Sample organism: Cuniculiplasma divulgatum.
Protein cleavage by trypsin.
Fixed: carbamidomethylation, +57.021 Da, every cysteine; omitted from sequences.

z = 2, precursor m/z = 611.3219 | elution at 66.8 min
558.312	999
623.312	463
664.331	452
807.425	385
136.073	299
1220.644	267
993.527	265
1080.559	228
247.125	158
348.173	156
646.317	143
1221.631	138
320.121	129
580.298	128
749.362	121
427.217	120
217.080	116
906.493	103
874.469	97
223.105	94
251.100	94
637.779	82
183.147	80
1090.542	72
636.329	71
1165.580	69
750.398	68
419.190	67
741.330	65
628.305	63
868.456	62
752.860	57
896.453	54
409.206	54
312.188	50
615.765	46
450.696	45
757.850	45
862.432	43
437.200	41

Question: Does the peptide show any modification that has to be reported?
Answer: Modifications to report: none.

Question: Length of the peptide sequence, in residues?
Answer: The peptide is 12 residues long.

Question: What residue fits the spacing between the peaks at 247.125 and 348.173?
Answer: Here the gap is 101.048, a match for threonine (T) with its residue mass of 101.048.

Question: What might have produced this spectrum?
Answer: YSSVGGIPITDL
Estimated confidence: very strong

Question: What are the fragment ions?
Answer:
136.07  imm Y
217.08  TD internal
223.11  a2
247.13  y2
251.10  b2
312.19  PIT internal
320.12  b3-H2O
348.17  y3
409.21  a4
419.19  b4-H2O
427.22  PITD internal
437.20  b4
558.31  y5
636.33  a7
646.32  b7-H2O
664.33  b7
874.47  b9
1090.54  b11
1221.63  p

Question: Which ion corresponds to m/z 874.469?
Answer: Ion: b9. m/z: 874.469. Corresponds to the first 9 residues (YSSVGGIPI), charge 1+.